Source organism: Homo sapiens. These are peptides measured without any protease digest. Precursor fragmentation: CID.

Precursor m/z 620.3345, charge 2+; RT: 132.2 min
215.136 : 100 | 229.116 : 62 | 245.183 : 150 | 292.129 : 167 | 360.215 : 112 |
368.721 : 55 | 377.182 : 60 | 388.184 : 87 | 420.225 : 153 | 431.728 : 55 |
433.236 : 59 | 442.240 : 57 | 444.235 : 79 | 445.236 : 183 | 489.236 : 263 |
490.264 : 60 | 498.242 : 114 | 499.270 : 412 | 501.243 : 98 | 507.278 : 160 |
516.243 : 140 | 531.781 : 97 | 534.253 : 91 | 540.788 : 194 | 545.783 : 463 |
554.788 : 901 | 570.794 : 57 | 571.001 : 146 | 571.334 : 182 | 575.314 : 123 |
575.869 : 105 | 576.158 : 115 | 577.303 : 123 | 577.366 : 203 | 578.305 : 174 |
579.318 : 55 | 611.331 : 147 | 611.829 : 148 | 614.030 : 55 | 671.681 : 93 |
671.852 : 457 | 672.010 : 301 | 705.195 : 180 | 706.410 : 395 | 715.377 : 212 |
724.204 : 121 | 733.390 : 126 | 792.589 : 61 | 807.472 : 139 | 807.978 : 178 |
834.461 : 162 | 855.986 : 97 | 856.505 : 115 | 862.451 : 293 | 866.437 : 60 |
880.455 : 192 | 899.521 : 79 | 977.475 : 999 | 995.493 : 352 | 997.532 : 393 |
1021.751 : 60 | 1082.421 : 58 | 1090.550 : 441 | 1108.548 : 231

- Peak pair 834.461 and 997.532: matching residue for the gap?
  Here the gap is 163.071, a match for tyrosine (Y) with its residue mass of 163.063.

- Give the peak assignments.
  245.183: y2 +LI, 360.215: y3 +D, 507.278: y4 +F, 706.410: y6 +KA, 834.461: y7 +Q, 997.532: y8 +Y, 499.270: y8++, 534.253: b4, 733.390: b6 +KA, 880.455: b7 +F, 995.493: b8 +D, 498.242: b8++, 1108.548: b9 +L, 554.788: b9++, 490.264: y8-H2O++, 388.184: b3-H2O, 516.243: b4-H2O, 715.377: b6-H2O, 862.451: b7-H2O, 431.728: b7-H2O++, 977.475: b8-H2O, 489.236: b8-H2O++, 1090.550: b9-H2O, 545.783: b9-H2O++, 215.136: a2, 611.331: precursor-H2O++, 611.829: precursor-NH3++, 229.116: int DL, 292.129: int YQ, 420.225: int YQK

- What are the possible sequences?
  * EIYQKAFDLI [0.99]

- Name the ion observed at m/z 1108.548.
  For m/z 1108.548, the assignment is b9: the first 9 residues (EIYQKAFDL), charge 1+.

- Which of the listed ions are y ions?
  y2, y3, y4, y6, y7 and y8.